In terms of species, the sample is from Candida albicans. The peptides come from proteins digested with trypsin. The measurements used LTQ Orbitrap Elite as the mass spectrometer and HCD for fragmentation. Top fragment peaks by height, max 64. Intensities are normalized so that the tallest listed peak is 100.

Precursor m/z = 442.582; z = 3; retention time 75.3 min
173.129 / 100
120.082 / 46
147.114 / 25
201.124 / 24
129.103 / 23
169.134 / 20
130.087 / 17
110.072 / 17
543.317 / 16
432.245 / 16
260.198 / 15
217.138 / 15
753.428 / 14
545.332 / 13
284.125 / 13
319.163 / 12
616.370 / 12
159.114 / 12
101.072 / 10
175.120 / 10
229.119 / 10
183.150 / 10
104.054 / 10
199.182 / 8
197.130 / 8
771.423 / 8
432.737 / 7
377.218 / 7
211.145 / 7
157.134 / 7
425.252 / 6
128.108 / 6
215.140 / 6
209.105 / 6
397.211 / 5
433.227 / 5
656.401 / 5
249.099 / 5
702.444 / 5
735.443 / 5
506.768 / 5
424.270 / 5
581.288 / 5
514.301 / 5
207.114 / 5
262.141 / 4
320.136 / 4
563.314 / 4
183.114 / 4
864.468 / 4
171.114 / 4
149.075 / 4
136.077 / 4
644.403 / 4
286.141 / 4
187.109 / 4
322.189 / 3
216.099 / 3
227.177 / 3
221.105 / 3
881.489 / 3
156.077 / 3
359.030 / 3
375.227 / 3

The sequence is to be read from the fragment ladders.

The precursor is at m/z 442.582, its charge is 3+, and its neutral mass is 1324.724 Da.

Beginning at water plus a proton (19.018), read the y ions from the C-terminus:
y1 147.114: +128.096 = K
y2 262.141: +115.027 = D
y3 319.163: +57.022 = G
y4 432.245: +113.082 = L/I
y5 545.332: +113.087 = L/I
y6 616.370: +71.038 = A
y7 753.428: +137.058 = H
y8 881.489: +128.061 = Q
Intact peptide (MH+) less the final y ion: 444.24 = a gap (residues unknown)

Together the steps give [444.24 Da]QHALLGDK, with each open stretch written as its mass. I and L are not distinguished.

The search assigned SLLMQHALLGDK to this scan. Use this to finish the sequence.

444.24 = SLLM (calculated 444.241)
Whole peptide: calculated 1324.717 Da, measured 1324.724.

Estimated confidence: 99%
Ion assignments:
147.114 → y1
262.141 → y2
319.163 → y3
432.245 → y4
545.332 → y5
616.370 → y6
753.428 → y7
377.218 → y7²⁺
881.489 → y8
506.768 → y9²⁺
563.314 → y10²⁺
201.124 → b2
129.103 → y1-H2O
130.087 → y1-NH3
864.468 → y8-NH3
432.737 → y8-NH3²⁺
183.114 → b2-H2O
173.129 → a2
171.114 → LG internal
199.182 → LL-CO internal
209.105 → HA internal
227.177 → LL internal
286.141 → LGD internal
322.189 → HAL internal
101.072 → immonium Q
104.054 → immonium M
110.072 → immonium H